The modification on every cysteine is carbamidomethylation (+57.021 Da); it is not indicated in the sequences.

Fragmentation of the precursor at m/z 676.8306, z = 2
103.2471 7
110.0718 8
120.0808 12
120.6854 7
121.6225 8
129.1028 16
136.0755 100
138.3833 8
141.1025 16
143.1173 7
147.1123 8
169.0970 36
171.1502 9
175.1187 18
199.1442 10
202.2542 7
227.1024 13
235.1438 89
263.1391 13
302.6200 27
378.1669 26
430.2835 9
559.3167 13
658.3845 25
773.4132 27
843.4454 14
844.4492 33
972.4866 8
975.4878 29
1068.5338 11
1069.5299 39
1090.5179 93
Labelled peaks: 175.1187 [y1], 430.2835 [y4], 559.3167 [y5], 658.3845 [y6], 773.4132 [y7], 844.4492 [y8], 975.4878 [y9], 1090.5179 [y10], 263.1391 [b2], 378.1669 [b3], 235.1438 [a2], 136.0755 [Imm-Y]
ID: YVDMADVEAIAR
Reliability: near certain, 99%
Calculated monoisotopic mass: 1351.6442 Da
Precursor mass error: +1.8 ppm
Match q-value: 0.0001
Source protein: Eisosome protein 1 (ASPBRDRAFT_45014, A0A1L9UGF9)
Stretches of unproven order: Y1-V2, A9-A11

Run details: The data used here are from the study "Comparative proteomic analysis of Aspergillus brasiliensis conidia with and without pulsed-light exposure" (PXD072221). Source species: Aspergillus brasiliensis CBS 101740. Sample details: strain: CBS 101740; material: conidia; treatment: pulsed light; dose: 1.24 J/cm2. Peptides were produced with trypsin as the protease. These spectra were measured on Q Exactive HF.